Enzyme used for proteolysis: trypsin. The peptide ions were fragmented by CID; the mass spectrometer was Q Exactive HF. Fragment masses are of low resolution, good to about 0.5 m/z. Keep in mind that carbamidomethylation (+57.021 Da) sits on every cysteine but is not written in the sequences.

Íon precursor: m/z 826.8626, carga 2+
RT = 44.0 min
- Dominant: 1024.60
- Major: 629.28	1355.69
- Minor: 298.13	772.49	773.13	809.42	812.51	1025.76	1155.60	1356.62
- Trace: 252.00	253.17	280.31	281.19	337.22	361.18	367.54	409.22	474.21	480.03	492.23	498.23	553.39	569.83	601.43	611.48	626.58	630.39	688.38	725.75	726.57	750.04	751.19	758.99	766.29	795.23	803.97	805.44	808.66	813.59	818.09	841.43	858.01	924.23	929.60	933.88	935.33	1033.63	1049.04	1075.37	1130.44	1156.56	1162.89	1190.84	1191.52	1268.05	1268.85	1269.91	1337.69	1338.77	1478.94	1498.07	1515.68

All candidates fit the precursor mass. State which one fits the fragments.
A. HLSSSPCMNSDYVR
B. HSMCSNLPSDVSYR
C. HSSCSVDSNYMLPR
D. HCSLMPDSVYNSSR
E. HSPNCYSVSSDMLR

D fits best. The b and y ion matches total 2 for A, 3 for B, 5 for C, 14 for D and 3 for E.

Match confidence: firm, 99%
Marked peaks: b2-18 = 280.31; b2 = 298.13; b4 = 498.23; a5 = 601.43; b5 = 629.28; b5 isotope = 630.39; y7 = 812.51; y7 isotope = 813.59; prec-18^2 = 818.09; b7 = 841.43; y9 = 1024.60; y9 isotope = 1025.76; y10 = 1155.60; y10 isotope = 1156.56; y12-18 = 1337.69; y12 = 1355.69; y12 isotope = 1356.62; y13 = 1515.68